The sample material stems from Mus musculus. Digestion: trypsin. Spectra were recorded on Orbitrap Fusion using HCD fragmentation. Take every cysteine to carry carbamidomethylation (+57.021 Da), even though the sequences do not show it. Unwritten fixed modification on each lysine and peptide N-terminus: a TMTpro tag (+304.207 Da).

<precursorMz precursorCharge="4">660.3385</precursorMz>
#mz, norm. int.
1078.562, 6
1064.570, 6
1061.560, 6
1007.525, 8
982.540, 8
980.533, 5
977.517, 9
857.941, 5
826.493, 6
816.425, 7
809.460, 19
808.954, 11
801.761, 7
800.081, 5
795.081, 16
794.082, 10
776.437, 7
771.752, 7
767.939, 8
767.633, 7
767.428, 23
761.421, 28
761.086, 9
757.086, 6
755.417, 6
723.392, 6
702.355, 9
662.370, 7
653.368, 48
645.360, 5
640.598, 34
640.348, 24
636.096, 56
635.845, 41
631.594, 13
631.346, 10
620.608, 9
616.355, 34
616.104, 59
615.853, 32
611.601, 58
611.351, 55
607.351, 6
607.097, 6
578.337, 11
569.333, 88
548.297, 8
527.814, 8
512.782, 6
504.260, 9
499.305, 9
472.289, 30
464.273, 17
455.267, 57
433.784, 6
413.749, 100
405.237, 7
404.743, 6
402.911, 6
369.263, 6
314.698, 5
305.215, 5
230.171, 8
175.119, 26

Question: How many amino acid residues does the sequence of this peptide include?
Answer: The peptide is 17 residues long.

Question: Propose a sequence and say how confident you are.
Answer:
#1 KEMGT(+79.97)PLADT(+79.97)PTRPVTR | high

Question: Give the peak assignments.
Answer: y1 at 175.12, tag ion at 305.22, y5²⁺ at 314.70, b1²⁺ at 369.26, y7-H2O²⁺ at 404.74, y7-NH3²⁺ at 405.24, y7²⁺ at 413.75, b2²⁺ at 433.78, y4-NH3 at 455.27, y4 at 472.29, b3²⁺ at 499.31, y8²⁺ at 504.26, y9-H3PO4²⁺ at 512.78, b4²⁺ at 527.81, y10-H3PO4²⁺ at 548.30, b5-H3PO4²⁺ at 569.33, p-H3PO4⁴⁺ at 635.85, p-H3PO4⁴⁺ iso1 at 636.10, y12-H3PO4²⁺ at 653.37, y12²⁺ at 702.36, b7²⁺ at 723.39, b9-H3PO4²⁺ at 767.43, y7-NH3 at 809.46, b9²⁺ at 816.43, y7 at 826.49, b10-H3PO4²⁺ at 857.94